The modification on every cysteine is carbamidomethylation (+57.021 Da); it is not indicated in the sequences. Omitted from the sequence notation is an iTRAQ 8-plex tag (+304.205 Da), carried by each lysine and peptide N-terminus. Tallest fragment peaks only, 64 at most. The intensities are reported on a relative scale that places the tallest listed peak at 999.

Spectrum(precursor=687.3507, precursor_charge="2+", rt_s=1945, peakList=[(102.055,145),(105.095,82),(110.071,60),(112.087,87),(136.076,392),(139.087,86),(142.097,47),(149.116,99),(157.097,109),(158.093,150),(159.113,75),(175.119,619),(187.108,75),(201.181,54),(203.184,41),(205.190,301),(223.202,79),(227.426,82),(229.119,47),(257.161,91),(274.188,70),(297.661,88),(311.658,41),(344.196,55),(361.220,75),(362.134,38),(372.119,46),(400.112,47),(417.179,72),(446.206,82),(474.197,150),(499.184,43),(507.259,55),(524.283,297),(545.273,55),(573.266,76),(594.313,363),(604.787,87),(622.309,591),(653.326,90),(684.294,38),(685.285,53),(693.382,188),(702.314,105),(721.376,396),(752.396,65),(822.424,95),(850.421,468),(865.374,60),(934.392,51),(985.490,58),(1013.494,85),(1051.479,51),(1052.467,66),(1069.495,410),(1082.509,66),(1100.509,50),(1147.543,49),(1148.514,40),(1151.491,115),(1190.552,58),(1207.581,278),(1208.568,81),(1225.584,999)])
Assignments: 175.119 -> y1 | 622.309 -> b3 | 850.421 -> b5 | 721.376 -> b4 | 136.076 -> imm(Y) | 594.313 -> a3 | 524.283 -> y4 | 158.093 -> y1-NH3 | 102.055 -> imm(E) | 257.161 -> y2-NH3 | 653.326 -> y5 | 112.087 -> imm(R-NH3) | 1013.494 -> b6 | 187.108 -> internal SV | 361.220 -> y3 | 159.113 -> internal SV-CO | 274.188 -> y2 | 1082.509 -> b7-H2O | 752.396 -> y6 | 985.490 -> a6 | 507.259 -> y4-NH3 | 344.196 -> y3-NH3 | 1100.509 -> b7 | 229.119 -> internal VE
Assignment: N[Ammonia-loss]GYVEYSVR
Confidence in the match: 0.70
Neutral mass: 1372.687 Da

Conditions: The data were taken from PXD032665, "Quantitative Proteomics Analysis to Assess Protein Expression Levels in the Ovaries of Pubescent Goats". Species sampled: Capra hircus. Sample details: strain: Anhui white goat; material: ovary; itraq mix: prepubertal and pubertal ovaries. Digestion was done with trypsin. Acquisition instrument: Q Exactive HF.